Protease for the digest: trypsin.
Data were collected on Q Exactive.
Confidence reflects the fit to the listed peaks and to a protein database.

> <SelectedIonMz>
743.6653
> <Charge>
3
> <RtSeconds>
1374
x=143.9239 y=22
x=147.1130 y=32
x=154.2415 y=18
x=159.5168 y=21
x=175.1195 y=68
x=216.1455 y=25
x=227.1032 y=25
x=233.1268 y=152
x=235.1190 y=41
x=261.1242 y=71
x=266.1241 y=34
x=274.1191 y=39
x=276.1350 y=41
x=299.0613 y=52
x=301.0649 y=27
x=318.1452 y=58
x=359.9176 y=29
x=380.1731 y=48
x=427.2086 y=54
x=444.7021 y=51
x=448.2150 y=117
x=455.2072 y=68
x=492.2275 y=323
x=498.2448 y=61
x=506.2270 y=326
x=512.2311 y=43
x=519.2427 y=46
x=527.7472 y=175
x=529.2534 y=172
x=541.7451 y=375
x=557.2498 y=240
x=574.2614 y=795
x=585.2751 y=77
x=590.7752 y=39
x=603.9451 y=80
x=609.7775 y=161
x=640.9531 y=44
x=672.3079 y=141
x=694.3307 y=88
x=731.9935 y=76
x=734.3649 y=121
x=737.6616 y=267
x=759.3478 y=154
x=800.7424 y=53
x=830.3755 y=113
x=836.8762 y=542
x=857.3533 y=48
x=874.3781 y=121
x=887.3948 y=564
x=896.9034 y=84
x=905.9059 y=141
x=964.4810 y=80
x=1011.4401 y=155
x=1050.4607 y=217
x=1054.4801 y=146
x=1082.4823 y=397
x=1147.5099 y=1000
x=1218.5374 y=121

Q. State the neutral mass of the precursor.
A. 2227.974 Da, the result of (m/z minus 1.00728) times 3.

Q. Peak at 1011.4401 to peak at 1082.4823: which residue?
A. The difference is 71.0422, which corresponds to alanine (A), residue mass 71.0371.

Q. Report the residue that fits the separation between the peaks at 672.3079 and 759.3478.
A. Taking the difference yields 87.0399, in agreement with serine (S), residue mass 87.0320.

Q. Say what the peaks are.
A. 175.12 [y1]; 233.13 [PY-CO internal]; 235.12 [HP internal]; 261.12 [PY internal]; 266.12 [QH internal]; 274.12 [b3-H2O]; 276.14 [FQ internal]; 318.15 [PYG internal]; 380.17 [y7^2+]; 448.22 [y4]; 455.21 [HPYG internal]; 506.23 [b9^2+]; 529.25 [a5]; 541.75 [b10^2+]; 557.25 [b5]; 574.26 [y11^2+]; 585.28 [y5]; 609.78 [y12^2+]; 672.31 [y6]; 737.66 [precursor-H2O^3+]; 759.35 [y7]; 830.38 [y8]; 836.88 [y16^2+]; 857.35 [b8-NH3]; 874.38 [b8]; 887.39 [y9]; 896.90 [y17-NH3^2+]; 1011.44 [b9]; 1050.46 [y10]; 1054.48 [a10]; 1082.48 [b10]; 1147.51 [y11]; 1218.54 [y12]

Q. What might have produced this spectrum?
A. GSFQHPYGHAPYGASSHGSER, probability 99%

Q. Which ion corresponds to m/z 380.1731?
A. m/z: 380.1731 | Ion: y7^2+ | Description: the last 7 residues (SSHGSER), charge 2+

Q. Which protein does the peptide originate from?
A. YTH domain-containing protein ECT1 (ECT1, Q3MK94), residues 42 to 62 (shared; other genes: 2).

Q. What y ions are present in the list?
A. y1, y4, y5, y6, y7, y8, y9, y10, y11, y12 and y16.

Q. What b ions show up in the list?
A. b5, b8, b9 and b10.